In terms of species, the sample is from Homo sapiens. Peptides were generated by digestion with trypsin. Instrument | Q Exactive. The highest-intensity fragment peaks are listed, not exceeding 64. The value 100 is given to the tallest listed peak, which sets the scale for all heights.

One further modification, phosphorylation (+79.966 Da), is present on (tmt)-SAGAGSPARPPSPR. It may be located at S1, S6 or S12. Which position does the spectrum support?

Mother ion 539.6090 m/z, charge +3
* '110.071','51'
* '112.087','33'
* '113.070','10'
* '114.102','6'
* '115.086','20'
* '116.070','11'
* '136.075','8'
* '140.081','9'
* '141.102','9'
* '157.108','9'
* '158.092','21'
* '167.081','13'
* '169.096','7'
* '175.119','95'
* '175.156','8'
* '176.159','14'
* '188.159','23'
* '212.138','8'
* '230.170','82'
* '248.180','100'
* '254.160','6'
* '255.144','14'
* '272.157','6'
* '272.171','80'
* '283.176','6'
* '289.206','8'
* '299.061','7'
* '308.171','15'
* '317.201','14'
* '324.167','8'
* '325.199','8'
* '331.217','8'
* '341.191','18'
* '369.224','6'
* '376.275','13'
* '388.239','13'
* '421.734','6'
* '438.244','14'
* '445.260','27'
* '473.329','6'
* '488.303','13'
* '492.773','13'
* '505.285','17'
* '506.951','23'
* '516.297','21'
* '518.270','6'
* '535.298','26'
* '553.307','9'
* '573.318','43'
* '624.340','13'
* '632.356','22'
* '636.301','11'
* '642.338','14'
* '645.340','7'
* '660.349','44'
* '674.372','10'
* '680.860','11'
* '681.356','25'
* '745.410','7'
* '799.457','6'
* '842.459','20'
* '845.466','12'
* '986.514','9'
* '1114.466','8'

The site of modification is S12; the peptide is (tmt)-SAGAGSPARPPS(ph)PR. The assignment to S12 agrees with b9^2 at 492.773 and b6 at 660.349, while the assignment to S6 does not. Localization to S12 is in line with b3 at 445.260, b5 at 573.318 and b6 at 660.349; localization to S1 is not.

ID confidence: 99%
Identified fragments:
- 112.09: immonium R-17
- 141.10: internal PA-28
- 157.11: y1-18
- 158.09: y1-17
- 169.10: internal PA
- 175.12: y1
- 230.17: tag ion
- 254.16: y2-18
- 255.14: y2-17
- 272.17: y2
- 289.21: a1
- 317.20: b1
- 325.20: internal PAR
- 341.19: y3-98
- 388.24: b2
- 438.24: y4-98
- 445.26: b3
- 488.30: a4
- 492.77: b9^2
- 506.95: p-98^3
- 516.30: b4
- 535.30: y5-98
- 573.32: b5
- 624.34: b12-98^2
- 632.36: a6
- 642.34: b6-18
- 660.35: b6